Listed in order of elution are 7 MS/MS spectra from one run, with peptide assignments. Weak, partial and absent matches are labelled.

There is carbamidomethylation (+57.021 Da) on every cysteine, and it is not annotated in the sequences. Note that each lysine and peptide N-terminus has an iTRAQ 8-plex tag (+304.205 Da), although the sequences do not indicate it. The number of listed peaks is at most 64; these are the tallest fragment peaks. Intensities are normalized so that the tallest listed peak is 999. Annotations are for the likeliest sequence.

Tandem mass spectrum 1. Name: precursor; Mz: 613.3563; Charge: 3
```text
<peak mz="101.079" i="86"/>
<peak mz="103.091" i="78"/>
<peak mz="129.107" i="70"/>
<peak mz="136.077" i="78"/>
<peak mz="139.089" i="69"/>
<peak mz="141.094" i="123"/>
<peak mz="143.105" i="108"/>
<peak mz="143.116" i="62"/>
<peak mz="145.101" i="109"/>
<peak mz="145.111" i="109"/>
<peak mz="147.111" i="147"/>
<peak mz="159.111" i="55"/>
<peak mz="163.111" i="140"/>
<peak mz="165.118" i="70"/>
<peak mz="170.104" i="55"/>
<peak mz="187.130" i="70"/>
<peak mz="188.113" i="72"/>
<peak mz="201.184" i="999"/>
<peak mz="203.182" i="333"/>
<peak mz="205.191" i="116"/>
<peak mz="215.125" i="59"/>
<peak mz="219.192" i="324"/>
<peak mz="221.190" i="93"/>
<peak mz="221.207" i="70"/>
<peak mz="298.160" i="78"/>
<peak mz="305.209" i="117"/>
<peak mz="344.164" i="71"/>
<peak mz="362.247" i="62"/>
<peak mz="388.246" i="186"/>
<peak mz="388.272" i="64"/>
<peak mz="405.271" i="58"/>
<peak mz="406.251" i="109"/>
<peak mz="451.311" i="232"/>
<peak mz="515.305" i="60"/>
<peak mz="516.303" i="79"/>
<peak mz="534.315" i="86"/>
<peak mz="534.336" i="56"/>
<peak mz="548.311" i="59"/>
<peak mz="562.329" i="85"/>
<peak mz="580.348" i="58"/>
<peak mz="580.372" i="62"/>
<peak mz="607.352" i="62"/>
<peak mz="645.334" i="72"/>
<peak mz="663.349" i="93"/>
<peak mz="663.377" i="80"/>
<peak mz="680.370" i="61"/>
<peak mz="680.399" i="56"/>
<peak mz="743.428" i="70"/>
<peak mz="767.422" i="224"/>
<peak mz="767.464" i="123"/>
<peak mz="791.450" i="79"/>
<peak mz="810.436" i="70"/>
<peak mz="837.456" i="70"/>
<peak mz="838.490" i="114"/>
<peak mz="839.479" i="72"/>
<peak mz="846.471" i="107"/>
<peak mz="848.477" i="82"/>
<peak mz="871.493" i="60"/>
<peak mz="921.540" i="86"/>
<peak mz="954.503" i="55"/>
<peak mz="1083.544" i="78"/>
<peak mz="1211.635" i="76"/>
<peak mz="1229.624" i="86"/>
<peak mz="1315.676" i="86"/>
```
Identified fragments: none made
Call: unidentified
Precursor neutral mass: 1837.047 Da

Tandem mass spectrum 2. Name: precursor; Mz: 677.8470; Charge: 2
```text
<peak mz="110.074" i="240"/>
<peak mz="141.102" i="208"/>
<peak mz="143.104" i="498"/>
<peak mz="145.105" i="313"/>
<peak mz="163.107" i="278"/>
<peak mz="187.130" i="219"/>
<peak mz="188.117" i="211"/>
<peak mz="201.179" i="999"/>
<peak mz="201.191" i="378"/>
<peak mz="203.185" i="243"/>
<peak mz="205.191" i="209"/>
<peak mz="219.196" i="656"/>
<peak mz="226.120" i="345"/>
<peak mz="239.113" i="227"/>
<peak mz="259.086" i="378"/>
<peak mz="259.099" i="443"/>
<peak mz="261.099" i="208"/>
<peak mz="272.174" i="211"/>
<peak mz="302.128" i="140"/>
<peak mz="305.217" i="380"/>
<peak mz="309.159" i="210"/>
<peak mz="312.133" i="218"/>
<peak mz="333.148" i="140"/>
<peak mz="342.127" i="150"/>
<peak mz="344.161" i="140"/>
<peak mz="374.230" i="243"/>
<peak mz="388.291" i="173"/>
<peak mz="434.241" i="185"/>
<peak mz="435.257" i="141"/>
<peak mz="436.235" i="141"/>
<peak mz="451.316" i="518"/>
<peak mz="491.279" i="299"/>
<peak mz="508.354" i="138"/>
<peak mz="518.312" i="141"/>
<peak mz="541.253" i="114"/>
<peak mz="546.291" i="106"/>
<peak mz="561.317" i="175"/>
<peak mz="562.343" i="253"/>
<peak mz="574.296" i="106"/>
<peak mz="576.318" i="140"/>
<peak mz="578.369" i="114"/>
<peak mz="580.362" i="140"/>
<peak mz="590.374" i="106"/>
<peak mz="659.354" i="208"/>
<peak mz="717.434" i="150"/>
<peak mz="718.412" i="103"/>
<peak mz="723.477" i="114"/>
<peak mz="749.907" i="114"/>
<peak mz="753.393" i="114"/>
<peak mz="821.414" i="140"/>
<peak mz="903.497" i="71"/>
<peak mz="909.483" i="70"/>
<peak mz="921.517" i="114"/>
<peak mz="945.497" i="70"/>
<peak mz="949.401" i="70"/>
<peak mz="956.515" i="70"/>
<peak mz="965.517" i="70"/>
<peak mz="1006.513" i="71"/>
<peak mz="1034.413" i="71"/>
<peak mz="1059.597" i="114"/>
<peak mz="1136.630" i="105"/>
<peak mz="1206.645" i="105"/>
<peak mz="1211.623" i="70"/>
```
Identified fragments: none made
Call: unknown
Precursor neutral mass: 1353.679 Da

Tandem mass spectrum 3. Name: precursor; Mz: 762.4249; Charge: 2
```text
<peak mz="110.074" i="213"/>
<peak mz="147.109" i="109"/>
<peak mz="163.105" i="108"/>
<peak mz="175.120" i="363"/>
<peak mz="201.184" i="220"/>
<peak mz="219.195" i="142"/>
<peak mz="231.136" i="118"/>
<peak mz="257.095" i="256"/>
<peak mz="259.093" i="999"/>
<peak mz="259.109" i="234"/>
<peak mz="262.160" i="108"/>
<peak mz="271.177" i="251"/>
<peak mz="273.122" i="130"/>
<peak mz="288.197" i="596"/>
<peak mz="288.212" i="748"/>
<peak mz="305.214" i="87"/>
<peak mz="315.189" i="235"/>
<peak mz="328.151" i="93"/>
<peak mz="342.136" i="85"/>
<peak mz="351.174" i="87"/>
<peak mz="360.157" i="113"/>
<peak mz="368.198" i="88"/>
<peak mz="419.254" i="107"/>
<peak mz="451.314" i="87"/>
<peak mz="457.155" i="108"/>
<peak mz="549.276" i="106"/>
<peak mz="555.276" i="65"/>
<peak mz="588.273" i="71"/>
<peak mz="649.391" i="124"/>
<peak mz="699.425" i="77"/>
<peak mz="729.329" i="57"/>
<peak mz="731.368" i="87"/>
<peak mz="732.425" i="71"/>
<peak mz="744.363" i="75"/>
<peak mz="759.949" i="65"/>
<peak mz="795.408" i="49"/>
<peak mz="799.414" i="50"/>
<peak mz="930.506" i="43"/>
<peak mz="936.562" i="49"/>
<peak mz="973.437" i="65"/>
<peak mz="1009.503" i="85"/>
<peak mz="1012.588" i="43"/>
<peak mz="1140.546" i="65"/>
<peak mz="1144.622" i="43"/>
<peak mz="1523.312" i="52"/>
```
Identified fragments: none made
Call: unassigned
Precursor neutral mass: 1522.835 Da

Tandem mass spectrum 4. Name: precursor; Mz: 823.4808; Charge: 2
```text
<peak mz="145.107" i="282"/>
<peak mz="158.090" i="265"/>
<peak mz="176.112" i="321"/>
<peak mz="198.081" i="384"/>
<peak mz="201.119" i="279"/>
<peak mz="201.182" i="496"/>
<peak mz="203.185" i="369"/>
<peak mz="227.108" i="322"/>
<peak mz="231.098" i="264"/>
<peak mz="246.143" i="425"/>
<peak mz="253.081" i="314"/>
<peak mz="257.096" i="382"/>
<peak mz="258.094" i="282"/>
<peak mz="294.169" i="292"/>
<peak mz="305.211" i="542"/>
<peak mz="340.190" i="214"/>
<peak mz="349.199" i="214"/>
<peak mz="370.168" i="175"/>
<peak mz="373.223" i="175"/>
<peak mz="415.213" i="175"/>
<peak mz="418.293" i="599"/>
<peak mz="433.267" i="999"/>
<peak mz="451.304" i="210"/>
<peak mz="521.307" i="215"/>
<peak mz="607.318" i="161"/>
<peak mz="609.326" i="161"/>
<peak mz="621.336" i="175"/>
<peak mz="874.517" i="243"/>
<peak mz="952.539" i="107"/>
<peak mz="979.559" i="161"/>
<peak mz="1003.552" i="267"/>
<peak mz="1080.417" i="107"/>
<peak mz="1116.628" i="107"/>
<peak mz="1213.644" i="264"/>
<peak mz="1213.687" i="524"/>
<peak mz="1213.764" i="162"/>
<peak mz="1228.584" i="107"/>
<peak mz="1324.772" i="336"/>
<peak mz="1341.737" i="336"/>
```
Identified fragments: 874.517 y8, 1003.552 y9, 1116.628 y10, 1213.687 y11, 433.267 b1, 158.090 y1-17, 1341.737 b10-17, 305.211 intact tag
Call: QPIEIYGPVGLR (confidence 0.80)
Precursor neutral mass: 1644.947 Da

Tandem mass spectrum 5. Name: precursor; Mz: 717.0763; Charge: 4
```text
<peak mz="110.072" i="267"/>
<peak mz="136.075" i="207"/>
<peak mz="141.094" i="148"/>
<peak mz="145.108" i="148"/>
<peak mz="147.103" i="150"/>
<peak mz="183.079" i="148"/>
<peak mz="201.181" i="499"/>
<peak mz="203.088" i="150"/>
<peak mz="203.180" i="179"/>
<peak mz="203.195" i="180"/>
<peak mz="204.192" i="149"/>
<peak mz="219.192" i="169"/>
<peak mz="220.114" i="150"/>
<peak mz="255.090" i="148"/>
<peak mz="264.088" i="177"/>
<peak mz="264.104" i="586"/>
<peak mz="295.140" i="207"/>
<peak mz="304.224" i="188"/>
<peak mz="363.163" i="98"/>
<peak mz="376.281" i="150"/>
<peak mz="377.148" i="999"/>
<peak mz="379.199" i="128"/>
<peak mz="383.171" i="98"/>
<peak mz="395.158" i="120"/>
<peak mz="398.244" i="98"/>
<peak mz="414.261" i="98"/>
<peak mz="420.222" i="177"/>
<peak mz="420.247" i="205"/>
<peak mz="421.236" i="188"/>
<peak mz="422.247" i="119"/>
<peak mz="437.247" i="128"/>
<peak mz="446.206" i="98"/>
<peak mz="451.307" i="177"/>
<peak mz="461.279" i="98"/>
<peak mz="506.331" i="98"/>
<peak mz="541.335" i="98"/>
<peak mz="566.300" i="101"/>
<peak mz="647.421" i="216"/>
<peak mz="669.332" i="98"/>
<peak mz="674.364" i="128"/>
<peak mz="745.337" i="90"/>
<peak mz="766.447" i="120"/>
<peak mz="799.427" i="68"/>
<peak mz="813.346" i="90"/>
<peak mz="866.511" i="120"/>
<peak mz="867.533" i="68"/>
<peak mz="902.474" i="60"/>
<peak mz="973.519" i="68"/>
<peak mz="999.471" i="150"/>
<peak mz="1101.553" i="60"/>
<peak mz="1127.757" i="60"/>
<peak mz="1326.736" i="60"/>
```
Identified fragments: none made
Call: none found
Precursor neutral mass: 2864.276 Da

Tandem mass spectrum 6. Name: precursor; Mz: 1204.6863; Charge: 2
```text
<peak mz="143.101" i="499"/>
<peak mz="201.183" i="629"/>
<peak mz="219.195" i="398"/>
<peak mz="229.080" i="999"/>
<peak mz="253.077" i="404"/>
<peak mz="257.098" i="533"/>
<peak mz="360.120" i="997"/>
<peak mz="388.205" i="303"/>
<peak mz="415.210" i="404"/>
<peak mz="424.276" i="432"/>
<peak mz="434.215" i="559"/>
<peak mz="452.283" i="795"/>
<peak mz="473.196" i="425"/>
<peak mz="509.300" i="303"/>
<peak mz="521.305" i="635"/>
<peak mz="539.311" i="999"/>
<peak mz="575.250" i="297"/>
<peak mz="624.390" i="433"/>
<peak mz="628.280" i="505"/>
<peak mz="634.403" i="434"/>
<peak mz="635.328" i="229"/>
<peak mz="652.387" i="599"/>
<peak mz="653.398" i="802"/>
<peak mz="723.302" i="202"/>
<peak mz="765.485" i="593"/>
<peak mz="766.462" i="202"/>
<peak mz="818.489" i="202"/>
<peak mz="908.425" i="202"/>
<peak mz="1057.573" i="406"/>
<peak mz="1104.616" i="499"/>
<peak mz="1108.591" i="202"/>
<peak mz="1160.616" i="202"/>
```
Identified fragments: 452.283 b1, 539.311 b2, 652.387 b3, 765.485 b4, 521.305 b2-18
Call: FSLLLIQSWLGPVQFLSR (confidence 0.50)
Precursor neutral mass: 2407.358 Da

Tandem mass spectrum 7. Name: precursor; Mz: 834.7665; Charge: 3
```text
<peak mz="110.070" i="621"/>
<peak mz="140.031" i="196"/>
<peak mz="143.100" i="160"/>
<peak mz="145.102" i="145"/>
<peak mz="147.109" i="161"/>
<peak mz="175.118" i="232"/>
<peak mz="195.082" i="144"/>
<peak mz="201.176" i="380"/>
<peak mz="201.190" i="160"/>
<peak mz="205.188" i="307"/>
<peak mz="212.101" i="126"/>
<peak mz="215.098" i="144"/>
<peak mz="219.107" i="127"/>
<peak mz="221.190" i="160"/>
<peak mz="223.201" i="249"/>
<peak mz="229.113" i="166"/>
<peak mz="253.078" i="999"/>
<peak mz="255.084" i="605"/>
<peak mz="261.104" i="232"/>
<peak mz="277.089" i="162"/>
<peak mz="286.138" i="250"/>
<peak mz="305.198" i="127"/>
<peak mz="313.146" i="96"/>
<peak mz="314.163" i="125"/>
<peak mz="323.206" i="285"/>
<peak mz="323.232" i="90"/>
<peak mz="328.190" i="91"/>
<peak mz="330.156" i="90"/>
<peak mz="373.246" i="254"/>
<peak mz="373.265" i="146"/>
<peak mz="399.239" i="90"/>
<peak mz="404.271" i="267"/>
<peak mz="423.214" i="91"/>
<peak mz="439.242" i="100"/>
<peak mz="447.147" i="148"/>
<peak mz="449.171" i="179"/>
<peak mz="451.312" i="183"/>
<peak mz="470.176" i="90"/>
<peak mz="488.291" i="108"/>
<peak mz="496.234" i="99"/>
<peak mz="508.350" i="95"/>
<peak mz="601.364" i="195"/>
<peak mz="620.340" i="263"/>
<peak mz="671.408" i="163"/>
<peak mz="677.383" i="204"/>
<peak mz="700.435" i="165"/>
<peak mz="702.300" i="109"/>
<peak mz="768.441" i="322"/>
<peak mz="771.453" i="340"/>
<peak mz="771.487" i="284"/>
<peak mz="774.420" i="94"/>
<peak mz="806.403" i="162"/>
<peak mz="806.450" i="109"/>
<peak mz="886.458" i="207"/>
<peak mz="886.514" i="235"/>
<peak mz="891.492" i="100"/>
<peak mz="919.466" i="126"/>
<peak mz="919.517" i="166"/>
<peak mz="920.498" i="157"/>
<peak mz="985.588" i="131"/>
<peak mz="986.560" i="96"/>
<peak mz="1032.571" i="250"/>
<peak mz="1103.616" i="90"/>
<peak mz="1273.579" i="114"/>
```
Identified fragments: none made
Call: no peptide assigned
Precursor neutral mass: 2501.278 Da

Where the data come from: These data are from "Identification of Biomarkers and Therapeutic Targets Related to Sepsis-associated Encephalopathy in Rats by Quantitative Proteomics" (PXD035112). Derived from Rattus norvegicus. The study looks for brain proteins altered in sepsis-associated encephalopathy in a rat model. Rats got cecal ligation and puncture (CLP) or sham surgery, whole brains were taken 24 h later, and pooled brain lysates from both groups were compared by isobaric-labelled quantitative proteomics. Conditions of this sample: strain: Sprague-Dawley; material: whole brain tissue; time: 24 h after surgery; mixed groups: cecal ligation and puncture sepsis and sham surgery. The digest was prepared with trypsin. Instrument for these spectra: TripleTOF 5600.